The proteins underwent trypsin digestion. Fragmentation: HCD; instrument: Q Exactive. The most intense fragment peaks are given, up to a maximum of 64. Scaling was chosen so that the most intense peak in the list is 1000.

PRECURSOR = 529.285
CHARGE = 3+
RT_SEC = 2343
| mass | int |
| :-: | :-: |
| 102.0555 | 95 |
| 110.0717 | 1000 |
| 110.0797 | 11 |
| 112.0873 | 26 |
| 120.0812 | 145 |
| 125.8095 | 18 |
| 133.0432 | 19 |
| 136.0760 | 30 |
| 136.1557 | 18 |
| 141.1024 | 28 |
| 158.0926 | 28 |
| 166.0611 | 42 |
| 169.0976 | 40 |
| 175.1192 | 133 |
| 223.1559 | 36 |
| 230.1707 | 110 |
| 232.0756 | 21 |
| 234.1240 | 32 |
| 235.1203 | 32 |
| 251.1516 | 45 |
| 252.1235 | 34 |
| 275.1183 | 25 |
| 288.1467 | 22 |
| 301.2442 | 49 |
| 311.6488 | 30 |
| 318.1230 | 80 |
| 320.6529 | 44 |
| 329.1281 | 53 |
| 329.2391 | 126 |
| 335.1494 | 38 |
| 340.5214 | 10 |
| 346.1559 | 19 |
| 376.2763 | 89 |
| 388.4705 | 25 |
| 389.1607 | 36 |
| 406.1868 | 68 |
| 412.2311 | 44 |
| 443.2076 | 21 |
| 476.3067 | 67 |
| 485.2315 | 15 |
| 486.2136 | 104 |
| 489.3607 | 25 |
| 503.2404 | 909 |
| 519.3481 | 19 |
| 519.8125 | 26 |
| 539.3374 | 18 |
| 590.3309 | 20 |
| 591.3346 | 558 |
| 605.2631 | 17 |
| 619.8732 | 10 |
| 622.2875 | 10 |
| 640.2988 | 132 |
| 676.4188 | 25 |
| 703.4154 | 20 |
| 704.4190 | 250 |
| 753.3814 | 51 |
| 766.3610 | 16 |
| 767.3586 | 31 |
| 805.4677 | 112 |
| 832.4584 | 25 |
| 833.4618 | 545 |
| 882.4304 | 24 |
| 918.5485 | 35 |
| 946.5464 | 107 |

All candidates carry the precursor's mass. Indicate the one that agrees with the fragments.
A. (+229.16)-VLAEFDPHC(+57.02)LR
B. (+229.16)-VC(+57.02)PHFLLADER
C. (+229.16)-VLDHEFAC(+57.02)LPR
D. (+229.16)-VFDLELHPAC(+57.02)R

The peptide is (+229.16)-VFDLELHPAC(+57.02)R (D). Matching the b and y ions to the spectrum gives 2 for A, 2 for B, 3 for C and 15 for D.

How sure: almost certain, 99%
Identified fragments: 102.0555 -> imm E, 110.0717 -> imm H, 112.0873 -> imm R-NH3, 120.0812 -> imm F, 133.0432 -> imm C(cam), 141.1024 -> internal PA-CO, 158.0926 -> y1-NH3, 169.0976 -> internal PA, 175.1192 -> y1, 223.1559 -> internal LH-CO, 230.1707 -> tag ion, 232.0756 -> internal AC(+57.02), 235.1203 -> internal HP, 251.1516 -> internal LH, 252.1235 -> y4(2+), 301.2442 -> a1, 318.1230 -> y2-NH3, 320.6529 -> y5(2+), 329.1281 -> internal PAC(+57.02), 329.2391 -> b1, 335.1494 -> y2, 389.1607 -> y3-NH3, 406.1868 -> y3, 476.3067 -> b2, 485.2315 -> y4-H2O, 486.2136 -> y4-NH3, 503.2404 -> y4, 591.3346 -> b3, 640.2988 -> y5, 676.4188 -> a4, 704.4190 -> b4, 753.3814 -> y6, 805.4677 -> a5, 833.4618 -> b5, 882.4304 -> y7, 918.5485 -> a6, 946.5464 -> b6